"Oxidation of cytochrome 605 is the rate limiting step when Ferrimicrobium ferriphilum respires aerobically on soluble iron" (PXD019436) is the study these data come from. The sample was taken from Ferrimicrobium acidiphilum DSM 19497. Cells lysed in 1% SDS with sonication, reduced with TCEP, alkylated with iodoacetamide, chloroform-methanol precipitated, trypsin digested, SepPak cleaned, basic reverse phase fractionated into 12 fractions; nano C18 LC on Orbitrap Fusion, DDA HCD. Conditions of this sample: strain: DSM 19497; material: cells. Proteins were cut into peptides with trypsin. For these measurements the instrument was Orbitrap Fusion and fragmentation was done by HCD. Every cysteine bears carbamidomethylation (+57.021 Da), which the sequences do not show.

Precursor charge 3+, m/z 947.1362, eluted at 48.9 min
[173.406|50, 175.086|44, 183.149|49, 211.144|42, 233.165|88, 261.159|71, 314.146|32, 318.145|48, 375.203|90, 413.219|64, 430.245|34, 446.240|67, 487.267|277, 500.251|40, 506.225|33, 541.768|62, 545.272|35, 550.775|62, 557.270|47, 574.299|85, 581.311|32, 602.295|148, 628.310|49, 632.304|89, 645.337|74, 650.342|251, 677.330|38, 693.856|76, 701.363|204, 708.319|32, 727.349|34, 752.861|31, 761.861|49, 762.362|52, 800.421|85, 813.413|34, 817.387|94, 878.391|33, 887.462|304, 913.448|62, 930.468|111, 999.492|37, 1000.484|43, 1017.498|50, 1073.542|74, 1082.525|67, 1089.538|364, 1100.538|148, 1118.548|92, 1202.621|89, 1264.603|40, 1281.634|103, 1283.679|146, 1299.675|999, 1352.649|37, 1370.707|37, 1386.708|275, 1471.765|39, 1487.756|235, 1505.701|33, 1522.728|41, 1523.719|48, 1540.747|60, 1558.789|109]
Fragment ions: 1299.68 (y11), 1089.54 (y9), 887.46 (y8), 487.27 (y4), 1386.71 (y12), 650.34 (y11^2), 1487.76 (y13), 701.36 (y6), 602.30 (y5), 1100.54 (b11-H2O), 930.47 (b9), 1558.79 (y14), 817.39 (b8), 1118.55 (b11), 375.20 (b3), 1202.62 (y10), 233.17 (a2), 574.30 (b5), 693.86 (y12^2), 645.34 (b6), 261.16 (b2), 446.24 (b4), 413.22 (y3-NH3), 913.45 (b9-NH3), 1017.50 (b10), 183.15 (PI-CO internal), 628.31 (b6-NH3), 1523.72 (b15-H2O iso1), 557.27 (b5-NH3), 211.14 (PI internal), 1522.73 (b15-H2O), 500.25 (SPIW(+15.99) internal), 1352.65 (b13), 999.49 (b10-H2O), 545.27 (y9^2), 430.25 (y3), 314.15 (NAQ internal)
Rank 1: FLNAQAGDLSTYATSPIW(+15.99)SVVDGPWK
Conf.: likely, 75%
Measured neutral mass: 2838.387 Da